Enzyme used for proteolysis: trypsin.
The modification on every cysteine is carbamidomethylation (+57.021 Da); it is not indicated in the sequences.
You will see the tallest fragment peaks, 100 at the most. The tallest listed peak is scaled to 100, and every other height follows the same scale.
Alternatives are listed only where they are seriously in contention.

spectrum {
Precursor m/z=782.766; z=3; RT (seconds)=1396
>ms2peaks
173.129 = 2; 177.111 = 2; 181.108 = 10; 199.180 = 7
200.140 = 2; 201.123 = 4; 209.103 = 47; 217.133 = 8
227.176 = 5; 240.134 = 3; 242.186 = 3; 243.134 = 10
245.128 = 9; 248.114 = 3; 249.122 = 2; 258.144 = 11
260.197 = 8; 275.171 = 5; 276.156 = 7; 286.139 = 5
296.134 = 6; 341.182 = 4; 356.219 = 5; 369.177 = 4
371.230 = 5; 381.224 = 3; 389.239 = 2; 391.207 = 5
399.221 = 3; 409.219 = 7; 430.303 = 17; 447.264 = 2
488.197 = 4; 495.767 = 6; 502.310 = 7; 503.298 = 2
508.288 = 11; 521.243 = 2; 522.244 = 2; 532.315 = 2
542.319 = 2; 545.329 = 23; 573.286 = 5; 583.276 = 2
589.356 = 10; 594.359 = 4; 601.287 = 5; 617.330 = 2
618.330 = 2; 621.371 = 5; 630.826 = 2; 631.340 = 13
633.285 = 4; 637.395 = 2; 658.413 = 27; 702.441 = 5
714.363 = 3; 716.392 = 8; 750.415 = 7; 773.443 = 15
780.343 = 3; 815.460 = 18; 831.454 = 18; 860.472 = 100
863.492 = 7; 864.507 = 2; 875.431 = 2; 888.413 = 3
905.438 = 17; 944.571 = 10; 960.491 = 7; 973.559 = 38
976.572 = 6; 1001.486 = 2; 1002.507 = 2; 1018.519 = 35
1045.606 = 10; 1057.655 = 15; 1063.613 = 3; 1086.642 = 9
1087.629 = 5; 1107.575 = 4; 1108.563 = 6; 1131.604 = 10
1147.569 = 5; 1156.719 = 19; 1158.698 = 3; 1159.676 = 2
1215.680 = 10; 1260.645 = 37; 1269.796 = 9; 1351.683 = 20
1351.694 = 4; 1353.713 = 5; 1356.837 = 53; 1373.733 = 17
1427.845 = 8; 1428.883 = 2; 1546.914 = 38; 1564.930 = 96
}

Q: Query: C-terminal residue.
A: Lysine, symbol K.

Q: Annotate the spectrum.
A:
m/z 260.197: y2 +LK
m/z 430.303: y4 +GI
m/z 860.472: y8
m/z 973.559: y9 +I
m/z 1086.642: y10 +L
m/z 1215.680: y11 +E
m/z 242.186: b2 +IK
m/z 371.230: b3 +E
m/z 905.438: b7
m/z 1018.519: b8 +L
m/z 1131.604: b9 +L
m/z 1260.645: b10 +E
m/z 630.826: b10²⁺
m/z 1373.733: b11 +L
m/z 177.111: b3-H2O²⁺
m/z 888.413: b7-NH3
m/z 1001.486: b8-NH3
m/z 240.134: internal-LSG-H2O
m/z 258.144: internal-LSG
m/z 356.219: internal-LLE

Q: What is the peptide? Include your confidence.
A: IKEEYQNLLELIDDLSGILK
Probability: 0.99
Apparently also in the isolation window: ESGIYTEIVPFFESIENIQK, 3+, precursor 781.73. Ions: y2 275.171, y5 631.340, b7 780.343, y7 831.454, y9 1107.575, y11 1351.694